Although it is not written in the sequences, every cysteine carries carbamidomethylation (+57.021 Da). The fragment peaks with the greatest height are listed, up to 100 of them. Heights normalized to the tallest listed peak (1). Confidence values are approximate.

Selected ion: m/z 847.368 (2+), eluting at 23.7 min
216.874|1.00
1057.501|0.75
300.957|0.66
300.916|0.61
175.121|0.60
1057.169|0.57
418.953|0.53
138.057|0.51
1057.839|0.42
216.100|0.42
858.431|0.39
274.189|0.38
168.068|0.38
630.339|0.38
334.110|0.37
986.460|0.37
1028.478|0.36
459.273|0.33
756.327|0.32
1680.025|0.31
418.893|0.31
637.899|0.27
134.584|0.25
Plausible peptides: {"GEM[+15.9949]QDMQNNGNGQVR": "80%", "GEMQDM[+15.9949]QNNGNGQVR": "20%"}
Too few site-determining ions to place the modification firmly.
Measured neutral mass: 1692.721 Da
Labelled peaks for the first candidate:
175.121 y(1)
274.189 y(2)
459.273 y(4)
630.339 y(6)
858.431 y(8)
334.110 b(3)

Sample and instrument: The sample: material: bacterial cells; medium: meat simulation medium; time: exponential growth phase. Digestion: trypsin. Instrument: Q Exactive HF-X, HCD.